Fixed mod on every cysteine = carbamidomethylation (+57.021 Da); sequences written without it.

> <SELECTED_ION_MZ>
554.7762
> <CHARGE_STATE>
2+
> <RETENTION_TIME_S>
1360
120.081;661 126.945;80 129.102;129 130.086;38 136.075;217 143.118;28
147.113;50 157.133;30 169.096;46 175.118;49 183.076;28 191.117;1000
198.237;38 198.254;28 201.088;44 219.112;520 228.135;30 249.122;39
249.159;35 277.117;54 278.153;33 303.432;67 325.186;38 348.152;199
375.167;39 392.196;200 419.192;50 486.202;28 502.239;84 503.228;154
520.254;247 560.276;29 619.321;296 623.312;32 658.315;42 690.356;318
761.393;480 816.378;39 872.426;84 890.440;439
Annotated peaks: 120.081 = imm F, 129.102 = y1-18, 130.086 = y1-17, 147.113 = y1, 183.076 = EA-18 internal, 191.117 = a2, 201.088 = EA internal, 219.112 = b2, 228.135 = VQ internal, 249.122 = FE-28 internal, 277.117 = FE internal, 278.153 = y2, 348.152 = b3, 375.167 = y3-17, 392.196 = y3, 419.192 = b4, 502.239 = y4-18, 503.228 = y4-17, 520.254 = y4, 619.321 = y5, 690.356 = y6, 761.393 = y7, 872.426 = y8-18, 890.440 = y8
Match: AFEAAVQNMK - 0.99
Chemical formula: C48H77N13O15S | Error: -0.4 ppm | Matched intensity: 86% | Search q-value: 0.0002 | Order not shown by the fragments: A1-F2

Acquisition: Protein digestion was performed with trypsin. Tandem mass spectra were obtained by HCD.